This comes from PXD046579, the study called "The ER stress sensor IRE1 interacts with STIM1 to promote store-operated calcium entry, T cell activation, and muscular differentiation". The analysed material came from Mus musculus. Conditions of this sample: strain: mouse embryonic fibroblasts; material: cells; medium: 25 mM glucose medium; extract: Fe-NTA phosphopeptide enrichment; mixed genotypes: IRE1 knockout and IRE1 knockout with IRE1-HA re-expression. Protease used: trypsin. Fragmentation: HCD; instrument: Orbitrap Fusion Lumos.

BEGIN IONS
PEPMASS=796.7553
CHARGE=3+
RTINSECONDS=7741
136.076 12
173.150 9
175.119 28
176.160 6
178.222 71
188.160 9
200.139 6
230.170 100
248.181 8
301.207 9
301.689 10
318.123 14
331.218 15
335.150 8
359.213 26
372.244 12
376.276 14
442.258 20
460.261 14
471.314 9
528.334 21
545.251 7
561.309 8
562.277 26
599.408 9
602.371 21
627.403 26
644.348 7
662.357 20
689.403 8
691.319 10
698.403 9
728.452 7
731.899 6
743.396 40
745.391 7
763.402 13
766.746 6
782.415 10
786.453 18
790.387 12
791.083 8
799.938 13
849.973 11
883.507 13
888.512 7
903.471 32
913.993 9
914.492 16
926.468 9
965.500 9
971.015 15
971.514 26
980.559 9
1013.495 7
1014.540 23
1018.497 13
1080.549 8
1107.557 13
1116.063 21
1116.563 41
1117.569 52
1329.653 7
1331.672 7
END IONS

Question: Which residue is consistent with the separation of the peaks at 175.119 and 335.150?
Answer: Gap: 160.031 | Match: cysteine (C) with carbamidomethylation | Residue mass: 160.031

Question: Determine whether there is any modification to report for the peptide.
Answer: Yes, it has a TMT 6/10/11-plex tag on the N-terminus, a TMT 6/10/11-plex tag on K8 and carbamidomethylation on C15.

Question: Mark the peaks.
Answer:
immonium Y: 136.076
y1: 175.119
cleaved tag: 230.170
y2-NH3: 318.123
a1: 331.218
y2: 335.150
b1: 359.213
b2: 460.261
y4-NH3: 545.251
b3: 561.309
y4: 562.277
b4-H2O: 644.348
b4: 662.357
y5: 691.319
y10^2+: 731.899
b9^2+: 743.396
b5-H2O: 745.391
b5: 763.402
y6: 790.387
parent-NH3^3+: 791.083
b10^2+: 799.938
y7: 903.471
b12^2+: 913.993
b12^2+ isotope: 914.492
b6: 926.468
b13^2+: 971.015
b13^2+ isotope: 971.514
b7: 1013.495
y8: 1018.497

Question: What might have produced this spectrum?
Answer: (tmt)-ETTTTYSK(tmt)DIVENIC(cam)R
Conf.: confident, 99%

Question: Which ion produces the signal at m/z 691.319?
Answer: Assignment for m/z 691.319: y5, i.e. the last 5 residues (ENICR), charge 1+.

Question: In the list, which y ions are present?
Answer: y1, y2, y4, y5, y6, y7, y8 and y10.

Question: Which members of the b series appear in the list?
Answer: b1, b2, b3, b4, b5, b6, b7, b9, b10, b12 and b13.

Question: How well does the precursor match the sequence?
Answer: Expected m/z 796.7542; deviation +1.4 ppm.